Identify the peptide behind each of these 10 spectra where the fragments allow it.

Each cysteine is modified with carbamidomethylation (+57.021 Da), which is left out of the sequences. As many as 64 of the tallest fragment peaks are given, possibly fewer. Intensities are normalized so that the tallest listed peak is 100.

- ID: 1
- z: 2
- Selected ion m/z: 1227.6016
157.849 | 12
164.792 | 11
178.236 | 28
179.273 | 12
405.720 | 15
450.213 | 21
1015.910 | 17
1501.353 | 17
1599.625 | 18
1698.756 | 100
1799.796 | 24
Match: VIITEVTPEGNFYAQNIDMGSR (confidence 0.60)
Identified fragments:
y4 450.213
y15 1698.756
y16 1799.796

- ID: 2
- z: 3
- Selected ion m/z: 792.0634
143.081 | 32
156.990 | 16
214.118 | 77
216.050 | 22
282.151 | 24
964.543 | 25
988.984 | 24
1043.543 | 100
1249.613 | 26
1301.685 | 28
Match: AAAALDVEDAFKEPQIISDNEK (confidence 0.60)
Identified fragments:
b2 143.081
b3 214.118
y17++ 988.984
y9 1043.543

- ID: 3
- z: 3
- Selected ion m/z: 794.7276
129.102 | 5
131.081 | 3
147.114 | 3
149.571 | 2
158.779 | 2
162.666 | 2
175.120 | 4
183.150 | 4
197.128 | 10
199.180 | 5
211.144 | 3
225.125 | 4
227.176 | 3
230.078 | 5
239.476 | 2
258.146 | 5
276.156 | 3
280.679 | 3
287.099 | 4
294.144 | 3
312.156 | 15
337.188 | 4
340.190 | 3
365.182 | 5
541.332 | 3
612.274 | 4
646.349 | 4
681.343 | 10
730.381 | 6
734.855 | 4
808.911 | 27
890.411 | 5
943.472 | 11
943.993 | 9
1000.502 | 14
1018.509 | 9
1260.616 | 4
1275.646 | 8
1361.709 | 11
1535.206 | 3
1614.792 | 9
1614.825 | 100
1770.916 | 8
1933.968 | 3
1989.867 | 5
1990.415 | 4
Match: [Gln->pyro-Glu]-QISANDGVPLEEKKEDQELEK (confidence 0.99)
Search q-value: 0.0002
From protein: Ribosome assembly protein 1 (LOC113503609, A0A7E5WLA0)
Residues: 455-475
Identified fragments:
y1-H2O 129.102
y1 147.114
PL-CO internal 183.150
a2 197.128
PL internal 211.144
b2 225.125
ND internal 230.078
y2-H2O 258.146
y2 276.156
NDG internal 287.099
b3-H2O 294.144
b3 312.156
PLE internal 340.190
b4-H2O 365.182
b6 612.274
y5 646.349
y7 890.411
y16++ 943.472
y17++ 1000.502
y8 1018.509
y10 1275.646
y13 1614.825
y15 1770.916

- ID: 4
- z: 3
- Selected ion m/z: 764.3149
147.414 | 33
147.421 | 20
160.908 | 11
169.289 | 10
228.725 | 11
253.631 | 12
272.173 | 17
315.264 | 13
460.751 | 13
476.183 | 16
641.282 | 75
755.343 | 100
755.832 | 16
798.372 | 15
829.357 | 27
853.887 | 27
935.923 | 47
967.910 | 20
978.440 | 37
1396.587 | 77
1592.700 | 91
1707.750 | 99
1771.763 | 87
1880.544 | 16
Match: GDANYNM[Oxidation]LDTSDVCCMRPR (confidence 0.90)
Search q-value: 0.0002
From protein: Pyrimidodiazepine synthase-like (LOC113501099, A0A7E5WB72)
Residues: 232-250
Identified fragments:
y2 272.173
y10++ 641.282
y12++ 755.343
y7 978.440
y11 1396.587
y13-CH4SO 1592.700

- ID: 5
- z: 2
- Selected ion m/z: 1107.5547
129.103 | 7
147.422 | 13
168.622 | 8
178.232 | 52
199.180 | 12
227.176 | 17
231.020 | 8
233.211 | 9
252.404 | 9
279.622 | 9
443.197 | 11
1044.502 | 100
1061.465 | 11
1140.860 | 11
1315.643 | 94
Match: LILTDDVEPDGTEVKEESPK (confidence 0.60)
Identified fragments:
y1-H2O 129.103
a2 199.180
b2 227.176
y12 1315.643

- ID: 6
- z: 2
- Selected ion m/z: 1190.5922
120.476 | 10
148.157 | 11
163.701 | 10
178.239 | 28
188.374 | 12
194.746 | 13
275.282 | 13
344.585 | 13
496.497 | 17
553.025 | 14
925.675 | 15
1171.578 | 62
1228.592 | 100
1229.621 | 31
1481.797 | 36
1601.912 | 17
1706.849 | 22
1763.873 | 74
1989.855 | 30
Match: GFQGQVGPQGPVGPPGLQGFQGDR (confidence 0.60)
Identified fragments:
y11 1171.578
y12 1228.592
y17 1706.849
y18 1763.873

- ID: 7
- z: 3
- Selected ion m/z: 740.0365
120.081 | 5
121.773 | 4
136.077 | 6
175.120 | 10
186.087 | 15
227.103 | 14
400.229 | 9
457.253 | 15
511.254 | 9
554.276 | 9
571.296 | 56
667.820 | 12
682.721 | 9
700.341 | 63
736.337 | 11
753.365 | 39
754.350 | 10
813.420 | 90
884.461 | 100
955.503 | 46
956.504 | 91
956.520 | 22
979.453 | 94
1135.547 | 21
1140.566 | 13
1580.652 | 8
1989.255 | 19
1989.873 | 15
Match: KTQM[Oxidation]TFPEVGQAALENGPQR (confidence 0.99)
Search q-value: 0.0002
From protein: Proton-coupled amino acid transporter-like protein pathetic isoform X1 (LOC113494023, A0A7E5VIC7)
Residues: 151-170
Identified fragments:
F immonium 120.081
y1 175.120
GQ internal 186.087
PE internal 227.103
y3 400.229
y4 457.253
PEVGQ internal 511.254
y5-NH3 554.276
y5 571.296
b12++ 667.820
y6 700.341
b6-NH3 736.337
b6 753.365
y7 813.420
y8 884.461
y9 955.503
b8 979.453
b10 1135.547
y11 1140.566

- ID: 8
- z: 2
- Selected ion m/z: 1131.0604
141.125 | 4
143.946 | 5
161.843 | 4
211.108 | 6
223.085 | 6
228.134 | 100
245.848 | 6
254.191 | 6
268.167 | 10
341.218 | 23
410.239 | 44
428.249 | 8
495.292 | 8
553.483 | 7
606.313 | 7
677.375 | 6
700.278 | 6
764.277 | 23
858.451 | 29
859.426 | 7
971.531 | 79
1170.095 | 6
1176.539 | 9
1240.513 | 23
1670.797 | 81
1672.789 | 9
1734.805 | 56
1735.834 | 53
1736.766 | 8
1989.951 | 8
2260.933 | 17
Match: VQLSVPGILNPHELPEEM[Oxidation]QD (confidence 0.90)
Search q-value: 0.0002
Identified fragments:
b2-NH3 211.108
b2 228.134
PGI internal 268.167
b3 341.218
b4-H2O 410.239
b4 428.249
PGILN internal 495.292
y6-CH4SO 700.278
y6 764.277
y10 1240.513
y15-CH4SO 1670.797
y15 1734.805

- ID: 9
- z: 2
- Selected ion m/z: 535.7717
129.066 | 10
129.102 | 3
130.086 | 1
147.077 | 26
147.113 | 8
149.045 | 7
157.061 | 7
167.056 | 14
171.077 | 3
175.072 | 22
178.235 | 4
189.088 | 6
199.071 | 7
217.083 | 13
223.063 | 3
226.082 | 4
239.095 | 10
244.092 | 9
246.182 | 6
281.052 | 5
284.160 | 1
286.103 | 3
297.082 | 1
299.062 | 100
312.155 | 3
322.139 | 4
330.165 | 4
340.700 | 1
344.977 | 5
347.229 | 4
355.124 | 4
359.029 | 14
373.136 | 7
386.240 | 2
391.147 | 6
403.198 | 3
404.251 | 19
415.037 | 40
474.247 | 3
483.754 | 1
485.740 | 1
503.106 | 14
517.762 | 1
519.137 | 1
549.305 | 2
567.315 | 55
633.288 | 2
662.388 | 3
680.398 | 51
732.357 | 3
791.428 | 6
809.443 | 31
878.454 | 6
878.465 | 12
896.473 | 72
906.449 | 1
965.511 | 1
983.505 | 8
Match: SSSEIYGTVK (confidence 0.99)
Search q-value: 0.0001
Identified fragments:
y1-H2O 129.102
y1-NH3 130.086
a2 147.077
y1 147.113
b2-H2O 157.061
b2 175.072
SE-CO internal 189.088
SE-H2O internal 199.071
SE internal 217.083
b3-H2O 244.092
y2 246.182
y5++ 284.160
SEI-H2O internal 312.155
YGT internal 322.139
SEI internal 330.165
y6++ 340.700
y3 347.229
b4-H2O 373.136
y4-H2O 386.240
b4 391.147
y4 404.251
y5-H2O 549.305
y5 567.315
y6-H2O 662.388
y6 680.398
y7-H2O 791.428
y7 809.443
y8-H2O 878.465
y8 896.473
y9 983.505

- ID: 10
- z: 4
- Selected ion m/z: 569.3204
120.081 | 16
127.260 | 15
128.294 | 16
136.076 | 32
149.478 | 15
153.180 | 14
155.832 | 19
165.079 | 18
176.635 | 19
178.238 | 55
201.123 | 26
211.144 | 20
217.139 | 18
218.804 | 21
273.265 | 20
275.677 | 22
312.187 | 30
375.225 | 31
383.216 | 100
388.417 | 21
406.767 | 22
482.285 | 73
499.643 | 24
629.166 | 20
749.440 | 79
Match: TPLYSDILIAHSTLPGLVAHR (confidence 0.60)
Identified fragments:
Y immonium 136.076
PL internal 211.144
b3 312.187
y7++ 375.225
y3 383.216
y4 482.285
y7 749.440

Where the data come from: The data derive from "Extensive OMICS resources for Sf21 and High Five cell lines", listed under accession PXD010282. The study covers Spodoptera frugiperda and Trichoplusia ni. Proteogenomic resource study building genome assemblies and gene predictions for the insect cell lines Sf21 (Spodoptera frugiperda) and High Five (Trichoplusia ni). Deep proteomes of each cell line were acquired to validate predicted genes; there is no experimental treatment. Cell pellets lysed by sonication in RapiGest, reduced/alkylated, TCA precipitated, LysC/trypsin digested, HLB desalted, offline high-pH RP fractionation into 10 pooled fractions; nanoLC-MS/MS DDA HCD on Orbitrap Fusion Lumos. Enzyme: trypsin. Where isotope peaks gave a fragment's charge, it was converted to its singly charged m/z.